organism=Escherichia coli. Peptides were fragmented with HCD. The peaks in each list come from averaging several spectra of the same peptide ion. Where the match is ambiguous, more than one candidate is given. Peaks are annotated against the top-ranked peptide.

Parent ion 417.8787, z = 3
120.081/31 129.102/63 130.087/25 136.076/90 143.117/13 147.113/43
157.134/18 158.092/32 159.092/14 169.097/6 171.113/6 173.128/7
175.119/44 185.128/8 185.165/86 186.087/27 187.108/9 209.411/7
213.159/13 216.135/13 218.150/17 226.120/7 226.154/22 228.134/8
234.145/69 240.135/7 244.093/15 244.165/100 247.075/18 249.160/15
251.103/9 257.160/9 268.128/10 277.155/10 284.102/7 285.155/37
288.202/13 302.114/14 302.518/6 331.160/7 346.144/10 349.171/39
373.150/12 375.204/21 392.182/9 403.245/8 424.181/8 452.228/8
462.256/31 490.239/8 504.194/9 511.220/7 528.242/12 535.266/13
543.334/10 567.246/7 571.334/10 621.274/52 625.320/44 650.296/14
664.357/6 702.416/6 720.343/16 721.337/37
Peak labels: 147.113 -> y1 +K, 234.145 -> y2 +S, 349.171 -> y3 +D, 462.256 -> y4 +L, 625.320 -> y5 +Y, 186.087 -> b2 +NA, 285.155 -> b3 +V, 528.242 -> b5 +QD, 129.102 -> y1-18, 130.087 -> y1-17, 216.135 -> y2-18, 331.160 -> y3-18, 268.128 -> b3-17, 158.092 -> a2, 257.160 -> a3, 392.182 -> internal YLD, 136.076 -> imm(Y)
Top hit: NAVQDVYLDSK, 99%
Modified residues: none | Elemental formula: C54H86N14O20 | Monoisotopic mass: 1250.6143 Da | Intensity explained: 41%